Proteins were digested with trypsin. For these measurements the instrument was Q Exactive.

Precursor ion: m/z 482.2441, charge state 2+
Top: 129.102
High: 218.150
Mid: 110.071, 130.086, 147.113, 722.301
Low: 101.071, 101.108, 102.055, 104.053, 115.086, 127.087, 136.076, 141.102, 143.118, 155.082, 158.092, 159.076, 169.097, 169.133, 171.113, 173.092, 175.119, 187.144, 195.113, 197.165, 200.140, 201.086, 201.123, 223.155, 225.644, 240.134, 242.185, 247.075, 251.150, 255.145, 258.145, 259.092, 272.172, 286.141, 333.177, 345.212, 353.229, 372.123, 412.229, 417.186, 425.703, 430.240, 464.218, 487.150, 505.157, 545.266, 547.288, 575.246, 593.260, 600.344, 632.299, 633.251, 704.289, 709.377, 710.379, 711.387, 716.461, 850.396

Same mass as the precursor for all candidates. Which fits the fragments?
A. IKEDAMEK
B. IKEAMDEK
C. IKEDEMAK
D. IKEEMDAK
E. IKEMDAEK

Option D. Ion matches (b and y): 6 for A, 6 for B, 7 for C, 9 for D and 6 for E.

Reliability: near certain
Labelled peaks: K immonium = 101.108, E immonium = 102.055, M immonium = 104.053, y1-H2O = 129.102, y1-NH3 = 130.086, y1 = 147.113, y2-H2O = 200.140, y2-NH3 = 201.123, y2 = 218.150, b2 = 242.185, y3 = 333.177, y7-NH3++ = 417.186, y7++ = 425.703, y4 = 464.218, int. EEMD = 505.157, y5-H2O = 575.246, y5 = 593.260, y6-H2O = 704.289, y6 = 722.301, y7 = 850.396